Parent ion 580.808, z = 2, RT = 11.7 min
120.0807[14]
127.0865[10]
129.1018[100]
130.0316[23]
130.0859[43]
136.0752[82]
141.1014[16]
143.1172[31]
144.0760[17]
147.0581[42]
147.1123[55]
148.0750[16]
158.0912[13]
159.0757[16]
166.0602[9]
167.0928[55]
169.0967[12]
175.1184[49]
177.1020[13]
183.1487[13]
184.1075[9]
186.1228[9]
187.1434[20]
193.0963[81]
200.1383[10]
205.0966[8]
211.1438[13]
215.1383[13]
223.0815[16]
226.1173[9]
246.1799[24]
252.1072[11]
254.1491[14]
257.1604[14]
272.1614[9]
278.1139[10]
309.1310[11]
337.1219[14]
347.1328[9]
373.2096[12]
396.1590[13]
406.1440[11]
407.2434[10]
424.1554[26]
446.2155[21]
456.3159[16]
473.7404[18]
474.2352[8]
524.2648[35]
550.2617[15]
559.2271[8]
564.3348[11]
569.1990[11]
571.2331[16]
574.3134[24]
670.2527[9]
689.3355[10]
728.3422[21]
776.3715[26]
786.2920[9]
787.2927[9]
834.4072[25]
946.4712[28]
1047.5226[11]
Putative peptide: ITGLSDKPC[Propionamide]R
Confidence: 0.75
Observed mass: 1159.601 Da
Identified fragments: 158.0912: y1-NH3, 175.1184: y1, 187.1434: a2, 215.1383: b2, 254.1491: b3-H2O, 272.1614: b3, 446.2155: y3, 473.7404: y8++, 524.2648: y9++, 574.3134: y4, 689.3355: y5, 776.3715: y6, 946.4712: y8, 1047.5226: y9

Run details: Taxon: Arabidopsis thaliana. The peptides come from proteins digested with trypsin. Measured on LTQ (HCD).